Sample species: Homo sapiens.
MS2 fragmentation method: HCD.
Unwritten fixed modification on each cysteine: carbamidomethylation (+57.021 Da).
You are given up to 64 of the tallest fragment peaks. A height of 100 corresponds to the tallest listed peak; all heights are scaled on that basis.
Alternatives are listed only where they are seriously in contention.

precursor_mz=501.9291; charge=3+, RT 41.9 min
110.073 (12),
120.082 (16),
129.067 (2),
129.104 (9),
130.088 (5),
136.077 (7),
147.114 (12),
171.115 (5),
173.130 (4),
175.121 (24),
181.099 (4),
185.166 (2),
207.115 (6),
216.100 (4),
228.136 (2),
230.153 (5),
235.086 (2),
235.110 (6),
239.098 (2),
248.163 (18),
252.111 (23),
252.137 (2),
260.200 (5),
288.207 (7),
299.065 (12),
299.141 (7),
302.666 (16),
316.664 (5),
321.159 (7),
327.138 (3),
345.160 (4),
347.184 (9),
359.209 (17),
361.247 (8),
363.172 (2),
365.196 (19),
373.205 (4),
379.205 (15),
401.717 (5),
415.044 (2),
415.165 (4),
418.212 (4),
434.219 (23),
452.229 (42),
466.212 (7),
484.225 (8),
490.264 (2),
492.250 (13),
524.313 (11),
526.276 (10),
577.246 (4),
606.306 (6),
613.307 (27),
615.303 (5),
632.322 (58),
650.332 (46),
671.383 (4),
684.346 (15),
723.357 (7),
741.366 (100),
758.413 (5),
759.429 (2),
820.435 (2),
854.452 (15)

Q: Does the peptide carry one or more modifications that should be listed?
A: No, none.

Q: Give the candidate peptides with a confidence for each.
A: {"HNISPTIGASFMTK": 0.99}

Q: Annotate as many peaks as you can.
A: 110.073 is immonium H; 120.082 is immonium F; 129.067 is internal-GA; 129.104 is y1-H2O; 130.088 is y1-NH3; 147.114 is y1; 171.115 is internal-IG; 181.099 is y3-H2O++; 207.115 is internal-SF-CO; 216.100 is internal-GAS; 228.136 is internal-NI; 230.153 is y2-H2O; 235.086 is b2-NH3; 235.110 is internal-SF; 248.163 is y2; 252.111 is b2; 316.664 is b6-H2O++; 347.184 is b3-H2O; 363.172 is internal-GASF; 365.196 is b3; 373.205 is b7-H2O++; 379.205 is y3; 401.717 is b8-H2O++; 434.219 is b4-H2O; 452.229 is b4; 526.276 is y4; 613.307 is y5; 632.322 is b6-H2O; 650.332 is b6; 684.346 is y6; 723.357 is y7-H2O; 741.366 is y7; 820.435 is b8; 854.452 is y8

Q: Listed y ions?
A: y1, y2, y3, y4, y5, y6, y7 and y8.

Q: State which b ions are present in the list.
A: b2, b3, b4, b6 and b8.

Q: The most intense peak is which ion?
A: The m/z 741.366 peak is y7, meaning the last 7 residues (GASFMTK), charge 1+.